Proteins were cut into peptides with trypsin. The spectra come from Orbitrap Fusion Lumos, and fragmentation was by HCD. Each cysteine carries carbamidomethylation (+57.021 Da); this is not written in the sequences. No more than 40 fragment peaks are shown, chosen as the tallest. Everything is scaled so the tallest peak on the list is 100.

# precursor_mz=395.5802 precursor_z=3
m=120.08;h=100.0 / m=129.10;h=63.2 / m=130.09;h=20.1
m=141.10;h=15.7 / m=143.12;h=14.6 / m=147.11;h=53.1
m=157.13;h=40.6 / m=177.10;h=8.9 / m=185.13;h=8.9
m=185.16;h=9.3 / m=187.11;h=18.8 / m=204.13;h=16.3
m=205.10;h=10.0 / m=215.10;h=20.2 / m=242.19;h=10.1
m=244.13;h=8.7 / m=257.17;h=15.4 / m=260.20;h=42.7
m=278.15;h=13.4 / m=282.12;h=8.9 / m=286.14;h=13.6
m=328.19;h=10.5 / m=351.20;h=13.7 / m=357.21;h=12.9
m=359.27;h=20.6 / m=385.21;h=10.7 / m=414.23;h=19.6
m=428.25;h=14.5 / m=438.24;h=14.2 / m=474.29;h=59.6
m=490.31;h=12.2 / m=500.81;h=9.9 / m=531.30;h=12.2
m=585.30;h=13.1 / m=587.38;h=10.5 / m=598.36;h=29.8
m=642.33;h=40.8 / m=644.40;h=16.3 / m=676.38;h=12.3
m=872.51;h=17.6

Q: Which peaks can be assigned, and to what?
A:
147.11 y1 +K
260.20 y2 +I
359.27 y3 +V
474.29 y4 +D
587.38 y5 +L
644.40 y6 +G
872.51 y8 +DL
500.81 y9²⁺ +K
185.13 b2 +AL
428.25 b4 +KD
598.36 b6 +LG
129.10 y1-H2O
130.09 y1-NH3
242.19 y2-H2O
157.13 a2
286.14 internal-DLG
328.19 internal-LDV
357.21 internal-LKD
385.21 internal-GLDV
414.23 internal-KDLG

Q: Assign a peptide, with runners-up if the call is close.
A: ALKDLGLDVIK (almost certain)
Likely also present: FGFSFGK/2 at m/z 395.20, with y2 204.13, b2 205.10, y3 351.20, y4 438.24, y5 585.30, y6 642.33